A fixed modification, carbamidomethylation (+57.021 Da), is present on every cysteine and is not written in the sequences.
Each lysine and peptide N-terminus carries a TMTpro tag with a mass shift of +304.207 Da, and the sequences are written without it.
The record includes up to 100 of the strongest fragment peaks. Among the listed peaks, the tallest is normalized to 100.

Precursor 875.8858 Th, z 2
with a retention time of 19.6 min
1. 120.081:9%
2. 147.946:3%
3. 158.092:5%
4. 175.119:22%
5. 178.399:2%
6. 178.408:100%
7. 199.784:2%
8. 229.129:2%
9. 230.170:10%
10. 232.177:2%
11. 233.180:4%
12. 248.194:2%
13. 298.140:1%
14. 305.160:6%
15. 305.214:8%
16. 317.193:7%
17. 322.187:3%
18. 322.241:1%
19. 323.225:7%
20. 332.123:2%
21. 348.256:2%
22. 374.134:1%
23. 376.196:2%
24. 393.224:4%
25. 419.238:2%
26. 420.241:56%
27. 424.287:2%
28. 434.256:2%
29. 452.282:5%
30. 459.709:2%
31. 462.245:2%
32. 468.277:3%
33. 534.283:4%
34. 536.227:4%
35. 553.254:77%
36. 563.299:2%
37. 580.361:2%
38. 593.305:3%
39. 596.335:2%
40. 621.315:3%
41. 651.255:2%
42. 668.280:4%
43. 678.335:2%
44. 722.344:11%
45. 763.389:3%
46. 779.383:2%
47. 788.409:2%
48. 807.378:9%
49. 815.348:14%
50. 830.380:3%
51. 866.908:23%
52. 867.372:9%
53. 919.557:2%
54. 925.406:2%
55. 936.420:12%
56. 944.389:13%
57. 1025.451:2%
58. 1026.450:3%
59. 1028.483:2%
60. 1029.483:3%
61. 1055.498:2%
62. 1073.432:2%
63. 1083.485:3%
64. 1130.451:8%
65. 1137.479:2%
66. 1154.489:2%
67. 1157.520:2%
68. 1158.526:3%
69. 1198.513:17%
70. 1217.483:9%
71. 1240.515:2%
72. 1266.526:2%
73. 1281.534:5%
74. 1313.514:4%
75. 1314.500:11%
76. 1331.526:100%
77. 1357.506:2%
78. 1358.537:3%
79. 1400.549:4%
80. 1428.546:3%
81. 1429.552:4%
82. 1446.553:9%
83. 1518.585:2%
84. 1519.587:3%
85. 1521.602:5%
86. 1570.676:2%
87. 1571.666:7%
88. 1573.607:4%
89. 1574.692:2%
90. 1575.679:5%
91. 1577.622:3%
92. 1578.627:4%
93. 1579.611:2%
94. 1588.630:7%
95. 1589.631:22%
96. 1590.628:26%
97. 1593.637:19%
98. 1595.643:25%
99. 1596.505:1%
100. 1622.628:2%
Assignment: N(deam)NSGEEFDCAFR (99%)
Modifications: deamidation on N1
Calculated mass: 1749.7589 Da
Cleavages seen: 11 of 11
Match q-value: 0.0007
Order not shown by the fragments: none
Interpreted peaks:
* 120.081 = immonium F
* 158.092 = y1-NH3
* 175.119 = y1
* 305.160 = y2-NH3
* 305.214 = cleaved tag
* 322.187 = y2
* 376.196 = y3-NH3
* 393.224 = y3
* 420.241 = b1
* 534.283 = b2
* 536.227 = y4-NH3
* 553.254 = y4
* 621.315 = b3
* 651.255 = y5-NH3
* 668.280 = y5
* 678.335 = b4
* 779.383 = a5
* 807.378 = b5
* 815.348 = y6
* 867.372 = precursor-NH3++
* 936.420 = b6
* 944.389 = y7
* 1055.498 = a7
* 1073.432 = y8
* 1083.485 = b7
* 1130.451 = y9
* 1198.513 = b8
* 1217.483 = y10
* 1313.514 = y11-H2O
* 1314.500 = y11-NH3
* 1331.526 = y11
* 1358.537 = b9

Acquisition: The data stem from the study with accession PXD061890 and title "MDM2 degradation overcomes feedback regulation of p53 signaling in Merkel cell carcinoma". Source species: Homo sapiens. Cleaved with trypsin. The instrument was Orbitrap Fusion Lumos, and the fragmentation method was HCD.